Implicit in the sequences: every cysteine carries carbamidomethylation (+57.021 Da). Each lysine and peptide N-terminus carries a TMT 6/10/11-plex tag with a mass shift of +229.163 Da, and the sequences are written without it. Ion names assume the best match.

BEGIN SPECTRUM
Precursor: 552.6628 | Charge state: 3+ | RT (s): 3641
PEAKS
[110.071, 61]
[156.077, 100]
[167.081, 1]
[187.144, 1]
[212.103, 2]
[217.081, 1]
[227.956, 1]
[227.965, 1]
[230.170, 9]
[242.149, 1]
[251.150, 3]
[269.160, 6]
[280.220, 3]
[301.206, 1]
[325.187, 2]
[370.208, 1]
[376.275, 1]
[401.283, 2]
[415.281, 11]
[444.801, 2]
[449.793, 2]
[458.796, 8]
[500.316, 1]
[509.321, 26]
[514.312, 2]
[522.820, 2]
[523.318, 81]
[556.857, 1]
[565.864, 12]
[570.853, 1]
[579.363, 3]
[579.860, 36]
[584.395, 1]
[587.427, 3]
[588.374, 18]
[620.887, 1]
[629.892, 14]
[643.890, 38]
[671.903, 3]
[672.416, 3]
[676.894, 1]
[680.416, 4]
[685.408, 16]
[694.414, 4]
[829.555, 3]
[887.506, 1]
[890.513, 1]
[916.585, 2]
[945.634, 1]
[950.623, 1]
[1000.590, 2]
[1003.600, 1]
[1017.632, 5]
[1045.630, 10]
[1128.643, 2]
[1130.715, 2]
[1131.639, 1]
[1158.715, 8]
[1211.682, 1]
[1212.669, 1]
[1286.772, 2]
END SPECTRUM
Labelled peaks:
y1 +H	156.08
y2 +L	269.16
y3 +T	370.21
b1 +K	587.43
b3 +LE	829.56
b3 2+	415.28
b4 +S	916.59
b4 2+	458.80
b5 +E	1045.63
b5 2+	523.32
b6 +L	1158.72
b6 2+	579.86
b7 +Q	1286.77
b7 2+	643.89
b8 2+ +T	694.41
y2-H2O	251.15
b4-H2O 2+	449.79
b5-H2O 2+	514.31
b6-H2O 2+	570.85
b8-H2O 2+	685.41
a5	1017.63
a6	1130.72
internal ES	217.08
internal LQ	242.15
immonium H	110.07
intact tag	230.17
Peptide matches:
- KLESELQTLH - high, 99%
Molecular formula: C68[13C]8H128N16[15N]2O22
Error: +0.4 ppm
Share of listed intensity explained: 77%
Backbone bonds with an ion: 8 of 9
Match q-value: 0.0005
Neutral mass: 1654.967 Da

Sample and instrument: The sample material stems from Drosophila melanogaster. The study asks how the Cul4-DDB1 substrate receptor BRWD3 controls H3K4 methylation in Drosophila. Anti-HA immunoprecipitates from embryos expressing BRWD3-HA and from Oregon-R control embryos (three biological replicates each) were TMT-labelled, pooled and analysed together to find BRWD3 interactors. Recorded for this sample: material: embryos; time: 18-24 h after egg laying; extract: anti-HA immunoprecipitation; mixed conditions: BRWD3-HA IP and Oregon-R control IP, 3 replicates each. Digestion of the proteins employed trypsin. The fragmentation method was HCD, and the measurements were made on Orbitrap Fusion.